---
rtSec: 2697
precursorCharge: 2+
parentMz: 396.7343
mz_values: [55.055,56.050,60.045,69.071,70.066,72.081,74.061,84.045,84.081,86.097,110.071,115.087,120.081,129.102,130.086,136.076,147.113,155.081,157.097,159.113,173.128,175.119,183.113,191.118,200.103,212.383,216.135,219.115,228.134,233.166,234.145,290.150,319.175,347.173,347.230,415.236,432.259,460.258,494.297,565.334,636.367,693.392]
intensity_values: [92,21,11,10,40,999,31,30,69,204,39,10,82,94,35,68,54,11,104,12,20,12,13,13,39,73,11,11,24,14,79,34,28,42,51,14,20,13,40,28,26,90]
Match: VGAAFLSK, secure
Mods: none; Molecular formula: C37H61N9O10; Precursor error: -0.1 ppm; Cleavages seen: 7 of 7; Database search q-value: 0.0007; Neutral mass: 791.454 Da; Peptide ends: one end was not made by the enzyme
Ion assignments:
imm. S 60.045
imm. V 72.081
imm. K-NH3 84.081
imm. L/I 86.097
imm. F 120.081
a2+ 129.102
y1-NH3+ 130.086
y1+ 147.113
b2+ 157.097
internal AF-CO 191.118
internal GAA 200.103
y2-H2O+ 216.135
internal AF 219.115
b3+ 228.134
y2+ 234.145
internal AAF 290.150
internal GAAF 347.173
y3+ 347.230
y4+ 494.297
y5+ 565.334
y6+ 636.367
y7+ 693.392

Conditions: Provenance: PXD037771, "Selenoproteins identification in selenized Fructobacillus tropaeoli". Organism(s): Fructobacillus tropaeoli. Sample conditions: strain: CRL 2034; material: cell-free extract; medium: MRSf; time: 24 h growth; extract: size-exclusion chromatography selenium peak fraction, trypsin digest. The sample was digested using trypsin. Instrument = Q Exactive HF; fragmentation = HCD.